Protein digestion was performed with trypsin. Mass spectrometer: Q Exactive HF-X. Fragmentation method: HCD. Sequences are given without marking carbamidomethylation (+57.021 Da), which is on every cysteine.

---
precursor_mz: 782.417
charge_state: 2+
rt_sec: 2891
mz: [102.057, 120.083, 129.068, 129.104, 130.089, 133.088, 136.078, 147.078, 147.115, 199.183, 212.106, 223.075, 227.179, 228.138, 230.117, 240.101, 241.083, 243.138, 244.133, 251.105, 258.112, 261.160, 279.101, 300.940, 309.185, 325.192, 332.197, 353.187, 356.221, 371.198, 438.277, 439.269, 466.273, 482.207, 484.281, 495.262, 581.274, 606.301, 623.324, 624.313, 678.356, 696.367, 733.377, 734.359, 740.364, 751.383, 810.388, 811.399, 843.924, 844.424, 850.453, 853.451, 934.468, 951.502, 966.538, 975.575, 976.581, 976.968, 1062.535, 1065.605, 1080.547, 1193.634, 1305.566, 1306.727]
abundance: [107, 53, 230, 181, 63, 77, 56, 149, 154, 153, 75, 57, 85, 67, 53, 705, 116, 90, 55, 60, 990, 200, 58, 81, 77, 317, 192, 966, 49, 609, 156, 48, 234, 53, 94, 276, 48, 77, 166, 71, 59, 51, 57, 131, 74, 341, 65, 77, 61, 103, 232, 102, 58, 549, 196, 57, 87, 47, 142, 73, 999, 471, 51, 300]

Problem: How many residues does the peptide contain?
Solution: 13 residues.

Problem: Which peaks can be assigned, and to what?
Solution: 102.057 a1 | 129.104 y1-H2O | 130.089 y1-NH3 | 136.078 Y immonium | 147.115 y1 | 199.183 int LI-CO | 227.179 int LI | 228.138 int VQ | 230.117 a2 | 240.101 b2-H2O | 241.083 b2-NH3 | 243.138 int IE | 244.133 y2-NH3 | 258.112 b2 | 261.160 y2 | 332.197 y3 | 353.187 b3-H2O | 356.221 int LIE | 371.198 b3 | 466.273 b4-H2O | 484.281 b4 | 495.262 y4 | 606.301 y5-NH3 | 623.324 y5 | 696.367 b6-H2O | 734.359 y6-NH3 | 751.383 y6 | 850.453 y7 | 934.468 y8-NH3 | 951.502 y8 | 1062.535 y9-H2O | 1080.547 y9 | 1193.634 y10 | 1306.727 y11

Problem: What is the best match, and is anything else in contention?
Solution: EQLIETVQQYANK (99%)

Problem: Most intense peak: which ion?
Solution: m/z 1080.547 is identified as y9, representing the last 9 residues (ETVQQYANK), charge 1+.

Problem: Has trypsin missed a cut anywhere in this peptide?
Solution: No missed cleavages.